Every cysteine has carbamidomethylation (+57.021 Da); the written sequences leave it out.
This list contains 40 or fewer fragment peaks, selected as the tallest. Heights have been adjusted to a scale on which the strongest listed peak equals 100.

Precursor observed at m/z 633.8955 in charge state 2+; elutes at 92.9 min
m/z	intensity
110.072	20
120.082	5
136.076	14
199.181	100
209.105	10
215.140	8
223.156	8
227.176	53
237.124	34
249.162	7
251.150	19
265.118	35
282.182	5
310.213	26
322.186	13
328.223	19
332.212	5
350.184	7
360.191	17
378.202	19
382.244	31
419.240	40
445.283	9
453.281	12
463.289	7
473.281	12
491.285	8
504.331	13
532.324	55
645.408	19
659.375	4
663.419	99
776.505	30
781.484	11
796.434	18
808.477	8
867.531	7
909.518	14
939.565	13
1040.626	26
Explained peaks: 382.244 is y3, 453.281 is y4, 663.419 is y6, 332.212 is y6(2+), 776.505 is y7, 939.565 is y8, 227.176 is b2, 328.223 is b3, 491.285 is b4, 310.213 is b3-18, 473.281 is b4-18, 867.531 is b8-18, 199.181 is a2, 463.289 is a4, 209.105 is internal AH, 215.140 is internal LT, 223.156 is internal HI-28, 237.124 is internal TY-28, 251.150 is internal HI, 265.118 is internal TY, 282.182 is internal PLA, 322.186 is internal LAH, 360.191 is internal LTY-18, 378.202 is internal LTY, 419.240 is internal PLAH, 532.324 is internal PLAHI, 110.072 is imm. H, 136.076 is imm. Y
First choice: LLTYLPLAHIL (99%)
Error: +1.3 ppm
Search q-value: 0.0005
Cleavage: one end was not made by the enzyme
Residues whose order the peaks leave open: P6-L7, H9-L11

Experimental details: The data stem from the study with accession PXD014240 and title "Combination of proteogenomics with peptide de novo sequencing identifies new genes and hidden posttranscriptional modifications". Sample organism: Sordaria macrospora. Sample conditions: strain: R19027 (wild type); genotype: wild type; genome: PRJNA391581; material: mycelium; time: 7 days; medium: BMM liquid medium; method: trypsin digestion, pH 8. The proteins were cleaved with trypsin.